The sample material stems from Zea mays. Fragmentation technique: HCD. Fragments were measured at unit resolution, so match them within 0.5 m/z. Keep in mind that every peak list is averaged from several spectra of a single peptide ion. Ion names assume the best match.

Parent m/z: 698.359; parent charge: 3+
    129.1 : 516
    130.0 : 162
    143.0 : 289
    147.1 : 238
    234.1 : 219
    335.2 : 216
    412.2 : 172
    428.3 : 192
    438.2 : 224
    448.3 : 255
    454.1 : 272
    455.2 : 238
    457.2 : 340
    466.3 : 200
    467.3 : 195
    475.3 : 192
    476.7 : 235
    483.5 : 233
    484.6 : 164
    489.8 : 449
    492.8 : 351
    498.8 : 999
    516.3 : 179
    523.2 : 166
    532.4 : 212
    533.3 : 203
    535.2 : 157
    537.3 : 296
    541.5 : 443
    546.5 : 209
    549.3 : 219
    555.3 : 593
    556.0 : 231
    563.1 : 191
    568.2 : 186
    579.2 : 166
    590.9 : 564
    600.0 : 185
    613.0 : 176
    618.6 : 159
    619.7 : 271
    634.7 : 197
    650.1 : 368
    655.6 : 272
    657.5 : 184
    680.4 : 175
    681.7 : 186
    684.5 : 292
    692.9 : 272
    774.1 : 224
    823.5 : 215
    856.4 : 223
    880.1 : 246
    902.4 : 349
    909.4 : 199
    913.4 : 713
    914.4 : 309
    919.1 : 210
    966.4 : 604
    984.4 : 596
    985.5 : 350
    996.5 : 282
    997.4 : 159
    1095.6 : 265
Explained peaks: 147.1 y1; 234.1 y2; 335.2 y3; 448.3 y4; 684.5 y6; 856.4 y8; 913.4 y9; 457.2 y9(2+); 984.4 y10; 492.8 y10(2+); 549.3 y11(2+); 692.9 y14(2+); 919.1 y18(2+); 996.5 b9; 498.8 b9(2+); 555.3 b10(2+); 590.9 b11(2+); 774.1 b15(2+); 823.5 b16(2+); 880.1 b17(2+); 546.5 b10-H2O(2+); 129.1 y1-H2O or b2(2+); 914.4 y9+i; 985.5 y10+i; 997.4 b9+i
Sequences that fit:
* KKGEHEDTALAGGDHVITSK, confident
Mods: none | Monoisotopic mass: 2092.0549 Da | Bonds covered: 12 of 19